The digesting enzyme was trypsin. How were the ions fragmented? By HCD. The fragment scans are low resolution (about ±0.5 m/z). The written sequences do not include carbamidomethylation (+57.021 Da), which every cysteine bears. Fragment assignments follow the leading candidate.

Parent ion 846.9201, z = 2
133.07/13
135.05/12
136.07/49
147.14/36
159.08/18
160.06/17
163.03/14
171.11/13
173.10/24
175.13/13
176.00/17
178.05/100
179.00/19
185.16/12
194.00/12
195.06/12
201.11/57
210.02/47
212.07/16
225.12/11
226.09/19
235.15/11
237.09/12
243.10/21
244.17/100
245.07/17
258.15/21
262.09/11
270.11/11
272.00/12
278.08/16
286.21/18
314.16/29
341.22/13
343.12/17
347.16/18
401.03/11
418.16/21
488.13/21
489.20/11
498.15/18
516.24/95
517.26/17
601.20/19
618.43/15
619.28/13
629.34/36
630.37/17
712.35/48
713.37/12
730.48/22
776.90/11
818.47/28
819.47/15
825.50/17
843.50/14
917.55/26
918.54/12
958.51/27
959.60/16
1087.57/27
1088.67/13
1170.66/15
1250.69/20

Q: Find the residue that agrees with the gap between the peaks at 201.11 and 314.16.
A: The difference is 113.05, which corresponds to leucine or isoleucine (L/I), residue mass 113.08.

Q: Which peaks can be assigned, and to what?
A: 136.07 imm(Y) | 147.14 y1 | 173.10 a2 | 201.11 b2 | 258.15 y2-H2O | 286.21 a3 | 314.16 b3 | 347.16 y3 | 418.16 y4 | 516.24 y10^2 | 618.43 y6 | 818.47 y8 | 819.47 y8 13C | 917.55 y9 | 918.54 y9 13C | 1087.57 y11 | 1088.67 y11 13C | 1250.69 y12

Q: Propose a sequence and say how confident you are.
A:
1. AELEYGLVAEAEAAEK	firm, 99%